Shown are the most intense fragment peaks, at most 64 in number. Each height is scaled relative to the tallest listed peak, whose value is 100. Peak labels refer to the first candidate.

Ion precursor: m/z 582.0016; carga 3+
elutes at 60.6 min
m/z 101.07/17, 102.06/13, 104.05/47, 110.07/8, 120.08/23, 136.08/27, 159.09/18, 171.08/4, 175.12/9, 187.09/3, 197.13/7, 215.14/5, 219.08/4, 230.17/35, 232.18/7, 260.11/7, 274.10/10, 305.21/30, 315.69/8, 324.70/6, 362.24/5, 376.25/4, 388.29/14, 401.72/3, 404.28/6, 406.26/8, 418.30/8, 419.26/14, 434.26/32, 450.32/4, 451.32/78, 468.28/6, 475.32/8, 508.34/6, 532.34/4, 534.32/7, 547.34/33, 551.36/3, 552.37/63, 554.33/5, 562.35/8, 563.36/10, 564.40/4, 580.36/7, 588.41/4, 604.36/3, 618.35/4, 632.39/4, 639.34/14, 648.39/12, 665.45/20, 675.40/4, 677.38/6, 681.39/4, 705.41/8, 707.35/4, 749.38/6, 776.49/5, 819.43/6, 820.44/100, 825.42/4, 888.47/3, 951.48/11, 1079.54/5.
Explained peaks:
- y1 +K[+304.2071], 451.32
- y2 +T, 552.37
- y3 +L, 665.45
- b1 +[+304.2071]-E, 434.26
- b2 +L, 547.34
- b3 +T, 648.39
- b4 +G, 705.41
- b5 +D, 820.44
- b6 +M, 951.48
- b7 +Q, 1079.54
- y4-NH3, 776.49
- a1, 406.26
- int(LT-H2O), 197.13
- int(LT), 215.14
- int(MQ), 260.11
- int(TGD), 274.10
- Q immonium, 101.07
- E immonium, 102.06
- M immonium, 104.05
- cleaved tag, 305.21
Matches:
- [+304.2071]-ELTGDMQLTK[+304.2071], 0.99
Modified residues: a TMTpro tag on the N-terminus and a TMTpro tag on K10
Molecular formula: C63[13C]14H132N14[15N]4O24S
Calculated monoisotopic mass: 1742.9734 Da
Precursor mass error: +5.5 ppm
Explained intensity: 60%
Bonds covered: 9 of 9
Neutral mass: 1742.983 Da
Residues whose order the peaks leave open: none

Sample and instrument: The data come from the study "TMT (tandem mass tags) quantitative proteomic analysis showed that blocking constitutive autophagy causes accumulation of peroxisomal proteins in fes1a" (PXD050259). The material is from Arabidopsis thaliana. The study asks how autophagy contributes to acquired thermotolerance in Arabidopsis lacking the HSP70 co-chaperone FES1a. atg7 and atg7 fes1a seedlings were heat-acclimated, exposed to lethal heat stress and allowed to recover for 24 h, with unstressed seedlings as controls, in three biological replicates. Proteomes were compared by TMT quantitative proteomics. Sample details: material: seedlings; medium: MS solid medium. enzyme=trypsin. The spectra come from Q Exactive HF, and fragmentation was by HCD.